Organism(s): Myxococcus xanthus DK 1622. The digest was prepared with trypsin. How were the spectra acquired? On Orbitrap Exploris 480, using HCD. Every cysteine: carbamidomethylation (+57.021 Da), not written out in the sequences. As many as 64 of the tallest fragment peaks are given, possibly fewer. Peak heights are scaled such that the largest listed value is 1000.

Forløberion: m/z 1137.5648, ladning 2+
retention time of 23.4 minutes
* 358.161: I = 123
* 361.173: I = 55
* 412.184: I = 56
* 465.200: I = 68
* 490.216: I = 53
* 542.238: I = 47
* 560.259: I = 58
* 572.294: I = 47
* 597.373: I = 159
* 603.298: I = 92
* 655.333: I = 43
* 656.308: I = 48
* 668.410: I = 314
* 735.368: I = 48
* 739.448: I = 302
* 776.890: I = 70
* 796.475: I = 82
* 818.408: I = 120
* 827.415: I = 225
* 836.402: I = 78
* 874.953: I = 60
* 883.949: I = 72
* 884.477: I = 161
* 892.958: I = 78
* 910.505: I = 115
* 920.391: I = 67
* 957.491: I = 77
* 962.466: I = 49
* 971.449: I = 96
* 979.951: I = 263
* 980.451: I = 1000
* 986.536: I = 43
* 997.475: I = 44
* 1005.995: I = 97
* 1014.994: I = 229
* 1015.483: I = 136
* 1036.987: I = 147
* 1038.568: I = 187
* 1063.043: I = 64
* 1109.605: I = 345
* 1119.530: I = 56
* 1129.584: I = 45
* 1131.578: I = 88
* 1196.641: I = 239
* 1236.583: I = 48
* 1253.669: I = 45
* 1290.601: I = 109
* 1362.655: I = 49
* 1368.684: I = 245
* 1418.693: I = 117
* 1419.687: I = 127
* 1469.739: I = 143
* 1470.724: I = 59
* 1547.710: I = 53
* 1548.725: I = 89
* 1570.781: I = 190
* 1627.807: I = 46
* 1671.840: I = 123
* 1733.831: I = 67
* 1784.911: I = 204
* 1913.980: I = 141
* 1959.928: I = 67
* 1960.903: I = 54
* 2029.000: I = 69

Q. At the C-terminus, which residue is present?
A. Residue: asparagine (N).

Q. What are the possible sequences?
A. LLRDVAAGNQASGDTTTLEDLN - very high, 99%

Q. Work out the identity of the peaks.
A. 1109.605 = b11, 668.410 = b6, 739.448 = b7, 1368.684 = b14, 1196.641 = b12, 1014.994 = b20²⁺, 827.415 = b17-H2O²⁺, 1784.911 = b18, 1570.781 = b16, 1038.568 = b10, 597.373 = b5, 1469.739 = b15, 1913.980 = b19, 1015.483 = y20-H2O²⁺, 358.161 = internal-LED, 1671.840 = b17, 910.505 = b9, 1005.995 = b20-H2O²⁺, 603.298 = y5, 796.475 = b8, 892.958 = b18²⁺, 836.402 = b17²⁺, 957.491 = b19²⁺, 883.949 = b18-H2O²⁺, 776.890 = b16-H2O²⁺, 2029.000 = b20, 1063.043 = b21-NH3²⁺, 361.173 = y3, 490.216 = y4, 1236.583 = y12, 735.368 = b15²⁺, 1253.669 = b13

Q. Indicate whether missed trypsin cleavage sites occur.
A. Number missed: 1, directly after R3.